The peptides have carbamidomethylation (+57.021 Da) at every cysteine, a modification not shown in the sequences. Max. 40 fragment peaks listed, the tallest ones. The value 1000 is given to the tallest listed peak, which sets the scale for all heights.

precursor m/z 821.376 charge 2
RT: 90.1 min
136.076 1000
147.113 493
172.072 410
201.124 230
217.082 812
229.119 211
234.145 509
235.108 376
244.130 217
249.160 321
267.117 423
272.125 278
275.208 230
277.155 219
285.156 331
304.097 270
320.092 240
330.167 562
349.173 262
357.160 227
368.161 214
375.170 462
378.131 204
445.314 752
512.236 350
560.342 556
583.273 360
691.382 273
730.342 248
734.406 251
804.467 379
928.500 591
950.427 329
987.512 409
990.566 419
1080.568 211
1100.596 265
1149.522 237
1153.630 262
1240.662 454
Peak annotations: imm(Y) at 136.076; y1 at 147.113; b2 at 217.082; y2 at 234.145; b3 at 330.167; y3 at 349.173; GYF internal at 368.161; y4 at 512.236; y5 at 583.273; y6 at 730.342; y8 at 950.427; y10 at 1149.522
Matches:
1. TDLYAQGYFAYDSK (99%)
Modifications: none
Molecular formula: C76H104N16O25
Theoretical neutral mass: 1640.7359 Da
Share of listed intensity explained: 36%
Bonds covered: 10 of 13
Protein match: Pyruvate synthase (nifJ, D5RDA3)
Protein positions: 446-459
Protein's organism: Fusobacterium nucleatum
Residues the ladder does not order: T1-D2, A5-Q6, G7-Y8

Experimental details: Species of origin: Fusobacterium nucleatum subsp. nucleatum ATCC 23726. Protein digestion was performed with trypsin. The instrument was Orbitrap Fusion, and the fragmentation method was HCD.